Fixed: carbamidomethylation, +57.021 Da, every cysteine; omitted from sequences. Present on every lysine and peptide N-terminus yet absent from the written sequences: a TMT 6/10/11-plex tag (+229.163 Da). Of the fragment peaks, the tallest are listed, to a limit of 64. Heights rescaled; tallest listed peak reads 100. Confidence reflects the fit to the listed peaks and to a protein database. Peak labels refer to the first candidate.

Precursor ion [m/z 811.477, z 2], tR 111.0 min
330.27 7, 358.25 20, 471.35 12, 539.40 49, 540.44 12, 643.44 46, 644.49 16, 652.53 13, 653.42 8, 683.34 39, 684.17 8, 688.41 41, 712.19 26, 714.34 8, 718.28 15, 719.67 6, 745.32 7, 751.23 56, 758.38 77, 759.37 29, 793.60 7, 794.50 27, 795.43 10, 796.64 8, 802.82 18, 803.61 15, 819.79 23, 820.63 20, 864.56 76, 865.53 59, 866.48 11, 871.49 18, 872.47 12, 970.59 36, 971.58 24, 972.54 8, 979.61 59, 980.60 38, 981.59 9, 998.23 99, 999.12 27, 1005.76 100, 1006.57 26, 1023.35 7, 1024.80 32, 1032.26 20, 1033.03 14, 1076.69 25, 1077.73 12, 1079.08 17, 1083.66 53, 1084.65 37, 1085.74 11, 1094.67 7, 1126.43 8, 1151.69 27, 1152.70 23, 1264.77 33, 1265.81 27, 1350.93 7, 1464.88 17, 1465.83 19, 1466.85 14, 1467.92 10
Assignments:
ion	m/z
y5	539.40
y6	652.53
y8	864.56
y9	979.61
y10	1094.67
y11	1151.69
y12	1264.77
b1	358.25
b2	471.35
b4	643.44
b5	758.38
b6	871.49
b7	970.59
b8	1083.66
b11	1350.93
y10-H2O	1076.69
a1	330.27
p-H2O++	802.82
y5 M+1	540.44
b4 M+1	644.49
b5 M+1	759.37
b6 M+1	872.47
b7 M+1	971.58
y9 M+1	980.60
y10-H2O M+1	1077.73
b8 M+1	1084.65
y11 M+1	1152.70
y12 M+1	1265.81
Assignment: QLGDDLVLPGLPR
ID confidence: 99%
Modifications: only the fixed ones | Chemical formula: C70[13C]4H125N18[15N]O21 | Species: Homo sapiens | Precursor neutral mass: 1620.939 Da | Cleavage: one end was not made by the enzyme

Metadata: The sample derives from Homo sapiens. The study identifies LRMDA as a Commander (Retriever) binding protein that links Commander to RAB32, and tests its role in melanosome biogenesis and oculocutaneous albinism type 7. GFP-trap interactomes of GFP-LRMDA (wild type and point mutants) versus GFP in RPE1-hTERT cells, and of GFP-VPS26C in MNT1 melanocytes, were quantified with TMT multiplexed proteomics. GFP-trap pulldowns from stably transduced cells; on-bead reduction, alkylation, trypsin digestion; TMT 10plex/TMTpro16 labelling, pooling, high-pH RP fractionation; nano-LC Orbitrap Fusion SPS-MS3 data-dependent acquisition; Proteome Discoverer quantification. Sample conditions: material: GFP-trap pulldown from cultured cells; treatment: GFP-trap pull-down; method: TMT 10plex, high-pH fractionated, SPS-MS3, Proteome Discoverer result file. The peptides come from proteins digested with trypsin. MS/MS fragmentation: CID. Fragments were measured at unit resolution, so match them within 0.5 m/z.